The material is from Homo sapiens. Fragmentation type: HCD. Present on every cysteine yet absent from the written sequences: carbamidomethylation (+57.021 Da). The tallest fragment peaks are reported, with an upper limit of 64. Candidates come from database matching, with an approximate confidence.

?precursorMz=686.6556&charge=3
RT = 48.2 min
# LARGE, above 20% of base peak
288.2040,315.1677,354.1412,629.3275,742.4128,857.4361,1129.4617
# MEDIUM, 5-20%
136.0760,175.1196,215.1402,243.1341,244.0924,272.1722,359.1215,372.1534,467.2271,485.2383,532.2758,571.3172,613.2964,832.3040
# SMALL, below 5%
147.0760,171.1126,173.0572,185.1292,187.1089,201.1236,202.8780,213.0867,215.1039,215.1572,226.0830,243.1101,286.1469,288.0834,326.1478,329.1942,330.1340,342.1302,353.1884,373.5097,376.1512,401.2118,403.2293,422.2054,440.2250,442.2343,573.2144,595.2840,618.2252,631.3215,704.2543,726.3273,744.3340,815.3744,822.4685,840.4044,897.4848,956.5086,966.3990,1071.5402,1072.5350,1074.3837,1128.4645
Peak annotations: 175.1196 -> y1, 288.2040 -> y2, 403.2293 -> y3, 532.2758 -> y4, 629.3275 -> y5, 315.1677 -> y5(2+), 742.4128 -> y6, 857.4361 -> y7, 956.5086 -> y8, 1071.5402 -> y9, 244.0924 -> b2, 372.1534 -> b3, 485.2383 -> b4, 613.2964 -> b5, 744.3340 -> b6, 815.3744 -> b7, 226.0830 -> b2-18, 354.1412 -> b3-18, 467.2271 -> b4-18, 595.2840 -> b5-18, 726.3273 -> b6-18, 173.0572 -> int GD, 187.1089 -> int DV-28, 215.1039 -> int DV, 243.1101 -> int NQ, 288.0834 -> int GDD, 342.1302 -> int PED, 359.1215 -> int AGDD, 1072.5350 -> y9 isotope
Proposed peptides:
#1 ENQIQMAGDDVDLPEDLR: 0.99
Calculated mass: 2056.9371 Da
Intensity explained: 70%
Cleavages seen: 15 of 17
Protein's organism: Homo sapiens
Measured neutral mass: 2056.945 Da